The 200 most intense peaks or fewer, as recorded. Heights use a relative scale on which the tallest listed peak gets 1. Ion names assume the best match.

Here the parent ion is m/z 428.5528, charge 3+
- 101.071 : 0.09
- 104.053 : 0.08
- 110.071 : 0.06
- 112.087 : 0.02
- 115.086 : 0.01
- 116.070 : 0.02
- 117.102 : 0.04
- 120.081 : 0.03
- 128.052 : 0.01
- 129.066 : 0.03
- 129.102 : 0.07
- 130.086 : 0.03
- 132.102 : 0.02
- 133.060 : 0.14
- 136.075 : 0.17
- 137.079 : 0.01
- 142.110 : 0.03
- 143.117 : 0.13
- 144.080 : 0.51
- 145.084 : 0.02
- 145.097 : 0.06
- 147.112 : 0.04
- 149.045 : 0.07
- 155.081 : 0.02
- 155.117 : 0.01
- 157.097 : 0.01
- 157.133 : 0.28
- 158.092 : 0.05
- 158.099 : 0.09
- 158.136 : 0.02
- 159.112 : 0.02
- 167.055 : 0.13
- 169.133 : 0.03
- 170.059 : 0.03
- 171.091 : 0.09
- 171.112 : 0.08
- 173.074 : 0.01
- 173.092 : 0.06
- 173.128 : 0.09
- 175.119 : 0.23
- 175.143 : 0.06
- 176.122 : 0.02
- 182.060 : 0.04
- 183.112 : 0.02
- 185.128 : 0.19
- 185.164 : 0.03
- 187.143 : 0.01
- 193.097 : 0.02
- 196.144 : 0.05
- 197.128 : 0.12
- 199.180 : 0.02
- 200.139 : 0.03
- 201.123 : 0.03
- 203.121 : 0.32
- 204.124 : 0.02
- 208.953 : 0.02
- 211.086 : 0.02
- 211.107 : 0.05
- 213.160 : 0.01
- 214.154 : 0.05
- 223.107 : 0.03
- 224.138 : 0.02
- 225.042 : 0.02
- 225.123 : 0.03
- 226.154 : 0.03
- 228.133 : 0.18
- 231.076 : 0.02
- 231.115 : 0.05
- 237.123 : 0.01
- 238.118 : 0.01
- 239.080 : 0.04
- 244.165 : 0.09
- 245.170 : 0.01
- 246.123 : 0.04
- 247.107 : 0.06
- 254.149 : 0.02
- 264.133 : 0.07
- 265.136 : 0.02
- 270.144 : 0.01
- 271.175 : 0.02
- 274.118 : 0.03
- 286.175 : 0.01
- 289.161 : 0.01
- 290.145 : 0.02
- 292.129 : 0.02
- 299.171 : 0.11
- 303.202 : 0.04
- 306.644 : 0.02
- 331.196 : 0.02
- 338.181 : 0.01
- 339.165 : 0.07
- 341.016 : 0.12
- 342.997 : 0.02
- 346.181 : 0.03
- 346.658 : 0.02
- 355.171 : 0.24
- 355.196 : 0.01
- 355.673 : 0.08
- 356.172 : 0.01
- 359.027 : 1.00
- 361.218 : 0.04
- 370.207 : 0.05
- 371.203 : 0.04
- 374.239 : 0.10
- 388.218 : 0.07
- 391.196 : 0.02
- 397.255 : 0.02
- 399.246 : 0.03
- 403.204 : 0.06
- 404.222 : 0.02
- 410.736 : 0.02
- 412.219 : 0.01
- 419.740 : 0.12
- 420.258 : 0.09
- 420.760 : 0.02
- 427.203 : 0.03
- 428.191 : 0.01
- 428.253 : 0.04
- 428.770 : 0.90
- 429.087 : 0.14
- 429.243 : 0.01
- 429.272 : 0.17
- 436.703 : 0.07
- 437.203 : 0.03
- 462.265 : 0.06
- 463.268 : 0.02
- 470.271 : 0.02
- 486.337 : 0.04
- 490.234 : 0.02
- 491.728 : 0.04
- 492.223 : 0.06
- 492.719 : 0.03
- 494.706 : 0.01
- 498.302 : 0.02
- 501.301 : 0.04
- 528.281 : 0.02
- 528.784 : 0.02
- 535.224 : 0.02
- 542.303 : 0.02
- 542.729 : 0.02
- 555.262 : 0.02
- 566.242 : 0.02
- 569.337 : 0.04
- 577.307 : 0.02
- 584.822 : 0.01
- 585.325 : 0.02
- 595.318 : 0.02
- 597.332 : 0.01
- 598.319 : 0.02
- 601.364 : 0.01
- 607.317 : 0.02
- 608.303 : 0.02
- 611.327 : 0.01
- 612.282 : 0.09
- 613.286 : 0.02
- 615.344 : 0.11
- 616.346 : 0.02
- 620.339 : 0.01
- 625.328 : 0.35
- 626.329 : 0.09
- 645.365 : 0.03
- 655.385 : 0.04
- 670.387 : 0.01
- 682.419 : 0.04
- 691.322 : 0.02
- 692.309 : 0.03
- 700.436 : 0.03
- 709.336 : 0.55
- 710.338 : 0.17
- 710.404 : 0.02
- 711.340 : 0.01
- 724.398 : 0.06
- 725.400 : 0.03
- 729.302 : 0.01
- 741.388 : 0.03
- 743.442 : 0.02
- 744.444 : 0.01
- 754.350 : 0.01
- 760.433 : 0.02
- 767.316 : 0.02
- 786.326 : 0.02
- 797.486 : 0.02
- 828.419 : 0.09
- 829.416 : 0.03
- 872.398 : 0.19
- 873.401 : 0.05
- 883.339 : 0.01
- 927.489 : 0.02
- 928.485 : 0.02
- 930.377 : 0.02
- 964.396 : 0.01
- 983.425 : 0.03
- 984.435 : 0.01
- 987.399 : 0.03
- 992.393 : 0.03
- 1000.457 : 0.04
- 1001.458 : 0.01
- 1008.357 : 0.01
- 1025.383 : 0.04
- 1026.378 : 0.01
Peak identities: 101.071 imm. Q | 110.071 imm. H | 112.087 imm. R-NH3 | 136.075 imm. Y | 137.079 imm. Y 13C | 157.133 a2 | 158.092 y1-NH3 | 158.136 a2 13C | 175.119 y1 | 176.122 y1 13C | 185.128 b2 | 290.145 y2 | 299.171 internal AVQ | 306.644 y5²⁺ | 346.658 y6-NH3²⁺ | 355.171 y6²⁺ | 355.673 y6²⁺ 13C | 356.172 y6²⁺ 13C2 | 391.196 internal VQY | 436.703 y7²⁺ | 437.203 y7²⁺ 13C | 491.728 y8-H2O²⁺ | 492.223 y8-NH3²⁺ | 535.224 internal PGQHD | 555.262 y4 | 612.282 y5 | 613.286 y5 13C | 691.322 y6-H2O | 692.309 y6-NH3 | 709.336 y6 | 710.338 y6 13C | 711.340 y6 13C2 | 872.398 y7 | 873.401 y7 13C | 983.425 y8-NH3 | 984.435 y8-NH3 13C | 1000.457 y8 | 1001.458 y8 13C
Peptide call: IAVQYPGQHDR (prob. 99%)
Elemental formula: C56H86N18O17; Monoisotopic mass: 1282.6418 Da; Precursor mass error: -4.1 ppm; Matched intensity: 26%; Bond coverage: 8 of 10; Observed mass: 1282.637 Da
Probably co-isolated: ALTAVSDQTHIK (3+, m/z 428.57): 147.112 y1 | 286.175 b3 | 397.255 y3 | 498.302 y4 | 741.388 y6 | 828.419 y7 | 927.489 y8

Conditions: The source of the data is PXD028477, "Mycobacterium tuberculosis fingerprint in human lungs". Species in the dataset: Homo sapiens and Mycobacterium tuberculosis H37Rv. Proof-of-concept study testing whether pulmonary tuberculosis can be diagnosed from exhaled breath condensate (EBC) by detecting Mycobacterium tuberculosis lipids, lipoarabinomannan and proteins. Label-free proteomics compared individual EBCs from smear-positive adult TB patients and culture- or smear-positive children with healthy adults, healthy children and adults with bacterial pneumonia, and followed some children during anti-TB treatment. Recorded for this sample: material: exhaled breath condensate; extract: total protein, trypsin digest. Digestion of the proteins employed trypsin. The data come from Q Exactive HF-X.